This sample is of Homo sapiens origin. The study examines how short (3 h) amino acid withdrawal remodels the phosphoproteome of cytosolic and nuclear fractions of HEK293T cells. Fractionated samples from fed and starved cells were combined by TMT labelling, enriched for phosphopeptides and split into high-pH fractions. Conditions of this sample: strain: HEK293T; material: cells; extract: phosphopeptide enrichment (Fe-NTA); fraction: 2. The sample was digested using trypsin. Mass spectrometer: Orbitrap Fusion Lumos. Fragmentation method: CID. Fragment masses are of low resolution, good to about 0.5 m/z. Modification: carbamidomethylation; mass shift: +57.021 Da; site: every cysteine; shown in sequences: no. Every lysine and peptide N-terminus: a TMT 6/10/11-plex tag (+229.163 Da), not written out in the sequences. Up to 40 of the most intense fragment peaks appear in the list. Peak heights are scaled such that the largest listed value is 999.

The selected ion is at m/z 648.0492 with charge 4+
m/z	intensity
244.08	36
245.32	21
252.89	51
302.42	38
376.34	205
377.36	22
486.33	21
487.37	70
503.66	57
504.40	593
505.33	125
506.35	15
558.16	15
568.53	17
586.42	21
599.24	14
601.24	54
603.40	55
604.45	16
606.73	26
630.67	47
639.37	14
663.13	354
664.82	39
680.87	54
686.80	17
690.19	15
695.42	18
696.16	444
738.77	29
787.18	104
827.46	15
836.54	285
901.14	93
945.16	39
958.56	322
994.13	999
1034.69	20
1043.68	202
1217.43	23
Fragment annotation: 994.13 is b15 2+; 504.40 is y2; 958.56 is b14 2+; 836.54 is b12 2+; 376.34 is y1; 1043.68 is b16 2+; 787.18 is b11 2+; 901.14 is b13 2+; 487.37 is y2-NH3; 603.40 is y3; 252.89 is y2 2+; 945.16 is b15-H3PO4 2+; 664.82 is b9 2+; 302.42 is y3 2+; 377.36 is y1 isotope; 486.33 is y2-H2O; 586.42 is y3-NH3; 604.45 is y3 isotope
Likeliest peptide: GMDS[+79.9663]EDDLRDEVEDAVQK (confident)
Elemental formula: C97[13C]8H172N25[15N]2O44PS | Monoisotopic mass: 2588.1719 Da | Precursor error: -1.6 ppm | Explained intensity: 69% | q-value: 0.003 | Source protein: OTU domain-containing protein 3 (OTUD3, Q5T2D3) | Protein positions: 221-238 | Species: Homo sapiens | Precursor neutral mass: 2588.168 Da